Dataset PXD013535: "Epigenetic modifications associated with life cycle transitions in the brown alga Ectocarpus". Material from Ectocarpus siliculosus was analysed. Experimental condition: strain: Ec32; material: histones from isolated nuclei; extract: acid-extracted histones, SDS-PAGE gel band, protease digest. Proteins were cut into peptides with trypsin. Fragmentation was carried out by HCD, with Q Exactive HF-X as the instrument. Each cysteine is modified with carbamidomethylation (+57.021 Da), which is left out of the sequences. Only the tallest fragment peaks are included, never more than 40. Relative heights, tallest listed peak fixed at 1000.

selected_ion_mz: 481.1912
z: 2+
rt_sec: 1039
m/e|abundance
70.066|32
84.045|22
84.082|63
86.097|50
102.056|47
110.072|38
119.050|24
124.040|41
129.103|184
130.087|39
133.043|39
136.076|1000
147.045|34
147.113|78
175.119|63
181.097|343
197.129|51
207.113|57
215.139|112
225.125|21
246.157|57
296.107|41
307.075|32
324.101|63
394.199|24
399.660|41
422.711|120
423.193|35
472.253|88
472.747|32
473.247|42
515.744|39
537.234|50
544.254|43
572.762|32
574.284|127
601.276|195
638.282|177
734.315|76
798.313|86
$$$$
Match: YCTNM(+15.99)EK
Probability correct: 0.99
Alternatives: -
PTMs: oxidation on M5
Elemental formula: C38H60N10O15S2
Monoisotopic mass: 960.3681 Da
Error: -0.3 ppm
Backbone bonds with an ion: 5 of 6
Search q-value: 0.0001
Taxon: Ectocarpus siliculosus
Precursor neutral mass: 960.368 Da
Stretches of unproven order: M5-E6
Fragment annotation: {"136.076": "imm(Y)", "129.103": "y1-H2O", "638.282": "y5", "574.284": "y5-CH4SO", "798.313": "y6", "147.113": "y1", "734.315": "y6-CH4SO", "324.101": "b2", "84.082": "imm(K-NH3)", "537.234": "y4", "102.056": "imm(E)", "399.660": "y6++", "296.107": "a2", "130.087": "y1-NH3", "133.043": "imm(C(cam))", "423.193": "y3", "84.045": "imm(E-H2O)"}